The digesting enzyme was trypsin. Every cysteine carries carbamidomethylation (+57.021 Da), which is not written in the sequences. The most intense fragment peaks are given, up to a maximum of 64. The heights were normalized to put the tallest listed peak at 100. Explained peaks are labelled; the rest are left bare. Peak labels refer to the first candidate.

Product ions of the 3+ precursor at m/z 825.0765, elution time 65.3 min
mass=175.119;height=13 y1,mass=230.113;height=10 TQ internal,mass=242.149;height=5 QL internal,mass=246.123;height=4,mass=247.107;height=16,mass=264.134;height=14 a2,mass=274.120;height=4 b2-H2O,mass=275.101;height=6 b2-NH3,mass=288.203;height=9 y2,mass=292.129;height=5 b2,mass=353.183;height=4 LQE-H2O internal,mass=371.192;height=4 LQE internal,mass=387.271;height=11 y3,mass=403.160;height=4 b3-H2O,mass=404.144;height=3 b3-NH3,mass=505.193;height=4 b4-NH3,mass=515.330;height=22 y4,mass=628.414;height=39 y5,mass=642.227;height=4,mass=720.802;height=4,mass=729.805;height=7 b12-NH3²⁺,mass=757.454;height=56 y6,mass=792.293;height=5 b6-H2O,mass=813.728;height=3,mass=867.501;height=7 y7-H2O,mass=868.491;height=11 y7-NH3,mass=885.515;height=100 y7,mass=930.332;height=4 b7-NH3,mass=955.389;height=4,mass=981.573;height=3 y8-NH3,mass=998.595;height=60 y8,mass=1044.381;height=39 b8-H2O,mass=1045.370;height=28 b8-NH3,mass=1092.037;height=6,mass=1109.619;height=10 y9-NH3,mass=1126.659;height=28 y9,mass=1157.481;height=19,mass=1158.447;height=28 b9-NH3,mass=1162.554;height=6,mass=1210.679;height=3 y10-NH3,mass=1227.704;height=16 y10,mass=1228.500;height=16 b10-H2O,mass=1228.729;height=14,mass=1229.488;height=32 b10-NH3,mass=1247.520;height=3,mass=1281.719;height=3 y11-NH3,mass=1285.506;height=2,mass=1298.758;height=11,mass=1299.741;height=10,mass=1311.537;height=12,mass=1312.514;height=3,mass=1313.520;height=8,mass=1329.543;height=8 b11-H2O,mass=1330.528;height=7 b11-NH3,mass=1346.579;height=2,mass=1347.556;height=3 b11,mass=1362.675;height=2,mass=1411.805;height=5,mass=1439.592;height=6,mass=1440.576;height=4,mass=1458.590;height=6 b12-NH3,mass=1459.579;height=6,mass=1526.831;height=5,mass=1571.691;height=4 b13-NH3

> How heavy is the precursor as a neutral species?
Neutral mass: 2472.208 Da; formula: (m/z − 1.00728) × 3.

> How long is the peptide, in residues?
A total of 20 residues.

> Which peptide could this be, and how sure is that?
1. QYETCQHDLATQLQELQVIR (prob. 99%)

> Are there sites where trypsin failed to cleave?
Missed sites: 0.

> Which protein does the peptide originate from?
Transcriptional repressor Tup1 N-terminal domain-containing protein (SMACR_07111, A0A8S8ZQ94), residues 37 to 56.